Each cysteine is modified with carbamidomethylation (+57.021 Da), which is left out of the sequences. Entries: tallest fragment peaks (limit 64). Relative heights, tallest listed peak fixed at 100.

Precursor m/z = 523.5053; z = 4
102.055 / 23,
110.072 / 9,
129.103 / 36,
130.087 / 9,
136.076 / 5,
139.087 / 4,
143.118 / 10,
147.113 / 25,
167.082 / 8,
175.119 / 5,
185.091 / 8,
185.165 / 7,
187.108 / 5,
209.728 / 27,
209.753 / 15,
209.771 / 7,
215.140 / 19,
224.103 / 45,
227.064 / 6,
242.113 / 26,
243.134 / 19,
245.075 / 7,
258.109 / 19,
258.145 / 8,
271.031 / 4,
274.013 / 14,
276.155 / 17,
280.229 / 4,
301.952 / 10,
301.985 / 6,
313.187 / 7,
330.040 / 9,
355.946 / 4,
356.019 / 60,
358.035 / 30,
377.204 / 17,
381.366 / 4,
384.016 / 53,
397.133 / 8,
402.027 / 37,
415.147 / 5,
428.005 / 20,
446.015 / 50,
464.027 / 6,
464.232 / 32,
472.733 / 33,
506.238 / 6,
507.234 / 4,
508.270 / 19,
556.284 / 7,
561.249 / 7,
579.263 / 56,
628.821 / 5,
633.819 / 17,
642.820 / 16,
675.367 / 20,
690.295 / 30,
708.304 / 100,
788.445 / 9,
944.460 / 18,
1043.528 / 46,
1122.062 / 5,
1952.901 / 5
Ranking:
- LEEAHHLNVPSGVEDSTEK | very strong, 99%
Modified residues: none
Calculated mass: 2089.9916 Da
Intensity explained: 55%
Backbone bonds with an ion: 10 of 18
Observed mass: 2089.992 Da
Order not shown by the fragments: L1-E2, E3-N8, P10-G12
What each peak is:
708.304  y6
579.263  y5
1043.528  b9
224.103  int(PSG-H2O)
129.103  y1-H2O
472.733  b8++
464.232  y4
690.295  y6-H2O
242.113  int(PSG)
147.113  y1
102.055  immonium E
243.134  b2
215.140  a2
944.460  b8
377.204  y3
633.819  b12-H2O++
276.155  y2
642.820  b12++
130.087  y1-NH3
110.072  immonium H
167.082  int(PS-H2O)
258.145  y2-H2O
185.091  int(PS)
561.249  y5-H2O
245.075  int(ED)
227.064  int(ED-H2O)

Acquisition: Sample organism: Arabidopsis thaliana. enzyme=trypsin. MS instrument: Q Exactive HF | fragmentation: HCD.